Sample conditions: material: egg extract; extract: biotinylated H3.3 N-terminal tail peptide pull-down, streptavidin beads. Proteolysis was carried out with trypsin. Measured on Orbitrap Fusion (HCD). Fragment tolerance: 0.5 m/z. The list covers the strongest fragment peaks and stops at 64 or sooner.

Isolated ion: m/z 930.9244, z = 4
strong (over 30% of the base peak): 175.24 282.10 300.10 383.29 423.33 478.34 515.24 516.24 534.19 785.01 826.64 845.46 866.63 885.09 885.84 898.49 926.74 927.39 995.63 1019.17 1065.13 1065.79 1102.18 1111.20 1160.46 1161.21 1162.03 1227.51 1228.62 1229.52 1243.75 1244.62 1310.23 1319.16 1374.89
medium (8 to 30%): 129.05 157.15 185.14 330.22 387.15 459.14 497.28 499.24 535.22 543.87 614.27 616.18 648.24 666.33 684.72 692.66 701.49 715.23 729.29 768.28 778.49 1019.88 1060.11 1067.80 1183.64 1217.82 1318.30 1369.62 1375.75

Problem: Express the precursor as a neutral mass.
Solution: Applying (m/z − 1.00728) × 4 yields 3719.668 Da.

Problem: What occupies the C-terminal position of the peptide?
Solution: Arginine, written R.

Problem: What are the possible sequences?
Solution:
1. LASEQHAEEEEDFAEERYGVPSMIQSQDKPDR [99%]

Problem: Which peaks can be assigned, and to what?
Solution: 157.15: a2 or y1-H2O, 175.24: y1, 185.14: b2, 383.29: b4-H2O, 387.15: y3, 423.33: y7^2, 497.28: y4-H2O, 515.24: y4, 543.87: y9^2, 648.24: b6-H2O, 666.33: b6, 684.72: b12^2, 701.49: y12^2, 845.46: y7, 866.63: y22^3 or b8, 926.74: parent-H2O^4, 995.63: b9 or y25^3, 1065.13: y27^3, 1111.20: b19^2, 1160.46: b20^2, 1217.82: y10, 1318.30: b23^2, 1374.89: b24^2

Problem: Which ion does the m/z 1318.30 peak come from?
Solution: Identity of m/z 1318.30: b23^2 - the first 23 residues (LASEQHAEEEEDFAEERYGVPSM), charge 2+.

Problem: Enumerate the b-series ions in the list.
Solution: b2, b6, b12, b19, b20, b23 and b24.

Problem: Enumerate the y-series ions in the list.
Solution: y1, y3, y4, y7, y9, y10, y12 and y27.